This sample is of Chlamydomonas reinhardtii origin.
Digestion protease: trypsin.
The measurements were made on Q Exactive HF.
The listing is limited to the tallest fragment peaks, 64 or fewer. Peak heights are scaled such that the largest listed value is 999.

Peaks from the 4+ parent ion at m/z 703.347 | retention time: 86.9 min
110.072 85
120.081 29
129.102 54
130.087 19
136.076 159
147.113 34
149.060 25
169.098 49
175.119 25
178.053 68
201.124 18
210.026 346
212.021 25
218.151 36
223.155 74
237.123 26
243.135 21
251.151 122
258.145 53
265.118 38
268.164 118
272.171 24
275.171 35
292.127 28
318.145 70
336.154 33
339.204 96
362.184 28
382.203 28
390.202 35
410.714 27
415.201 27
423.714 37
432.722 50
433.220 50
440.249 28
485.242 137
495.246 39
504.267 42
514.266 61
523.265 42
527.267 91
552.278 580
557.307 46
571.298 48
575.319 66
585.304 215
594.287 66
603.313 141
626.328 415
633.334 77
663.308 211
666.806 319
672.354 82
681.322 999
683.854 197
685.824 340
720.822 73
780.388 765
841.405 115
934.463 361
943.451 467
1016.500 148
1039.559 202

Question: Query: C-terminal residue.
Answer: Lysine, K.

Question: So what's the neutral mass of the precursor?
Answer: The value is 2809.359 Da, the product of (m/z − 1.00728) and 4.

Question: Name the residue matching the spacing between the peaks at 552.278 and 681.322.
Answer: The peaks are 129.044 apart, matching glutamate (E) with residue mass 129.043.

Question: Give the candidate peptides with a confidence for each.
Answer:
  HLEFVHTYAHKFASGAAYVEGGYQK (99%)

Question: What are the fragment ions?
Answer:
| m/z | ion |
|---|---|
| 110.07 | imm. H |
| 120.08 | imm. F |
| 129.10 | y1-H2O |
| 130.09 | y1-NH3 |
| 136.08 | imm. Y |
| 147.11 | y1 |
| 223.16 | a2 |
| 237.12 | internal TY-CO |
| 243.14 | internal LE |
| 251.15 | b2 |
| 258.15 | y2-NH3 |
| 265.12 | internal TY |
| 275.17 | y2 |
| 292.13 | internal YQ |
| 318.15 | internal TYA-H2O |
| 336.15 | internal TYA |
| 362.18 | b3-H2O |
| 382.20 | b6^2 |
| 390.20 | internal LEF |
| 423.71 | b7-H2O^2 |
| 432.72 | b7^2 |
| 433.22 | b7^2 13C |
| 504.27 | b12^3 |
| 527.27 | b4 |
| 552.28 | y5 |
| 626.33 | b5 |
| 663.31 | y6-H2O |
| 681.32 | y6 |
| 780.39 | y7 |
| 934.46 | b17^2 |
| 943.45 | y8 |

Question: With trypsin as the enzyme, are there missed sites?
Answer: Yes, 1: after K11.

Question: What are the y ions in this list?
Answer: y1, y2, y5, y6, y7 and y8.

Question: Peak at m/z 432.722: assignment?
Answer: It is b7^2 at m/z 432.722: the first 7 residues (HLEFVHT), charge 2+.

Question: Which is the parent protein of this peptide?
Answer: Uncharacterized protein (CHLRE_09g405500v5, A0A2K3DF70), residues 11 to 35.